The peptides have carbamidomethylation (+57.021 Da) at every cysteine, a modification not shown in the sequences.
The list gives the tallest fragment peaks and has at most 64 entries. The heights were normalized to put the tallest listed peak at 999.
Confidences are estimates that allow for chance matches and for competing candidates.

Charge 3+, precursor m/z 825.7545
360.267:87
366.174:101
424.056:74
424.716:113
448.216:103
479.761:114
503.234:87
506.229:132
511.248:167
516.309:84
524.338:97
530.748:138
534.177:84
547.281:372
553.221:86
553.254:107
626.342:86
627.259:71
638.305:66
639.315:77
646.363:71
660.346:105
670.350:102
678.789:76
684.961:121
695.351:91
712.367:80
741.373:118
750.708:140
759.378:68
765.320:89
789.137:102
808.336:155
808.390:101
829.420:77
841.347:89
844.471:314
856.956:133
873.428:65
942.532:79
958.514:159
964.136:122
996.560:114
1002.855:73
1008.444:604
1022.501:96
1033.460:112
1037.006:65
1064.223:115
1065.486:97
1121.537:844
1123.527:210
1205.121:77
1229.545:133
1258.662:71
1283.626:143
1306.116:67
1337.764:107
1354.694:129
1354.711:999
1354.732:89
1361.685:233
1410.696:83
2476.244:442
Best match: LDHHYLNDIPGLENPTSEVLAK
Confidence: 0.90
Elemental formula: C110H171N29O36
Precursor mass error: -1.0 ppm
Share of listed intensity explained: 36%
Bonds covered: 7 of 21
Neutral mass: 2474.242 Da
Order not fixed by the main ion series: L1-H3, Y5-D8, P10-G11, L12-E13, P15-K22
Ions assigned: [(366.174, "b3"), (479.761, "y9 2+"), (503.234, "b4"), (511.248, "int PGLEN"), (638.305, "b11 2+"), (844.471, "y8"), (958.514, "y9"), (1008.444, "b8"), (1121.537, "b9"), (1354.711, "y13")]

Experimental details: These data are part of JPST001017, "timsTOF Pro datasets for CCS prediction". The analysed material came from Escherichia coli. Tryptic digest of Escherichia coli proteins was fractionated by strong cation exchange (SCX) StageTips and measured on a trapped ion mobility instrument. The data serve to test a model that predicts peptide collision cross section (CCS) values. Sample details: run type: fraction series; extract: tryptic digest, SCX StageTip fractionation; fraction: SCX fraction 1. The proteins had been digested by trypsin. MS used: timsTOF Pro.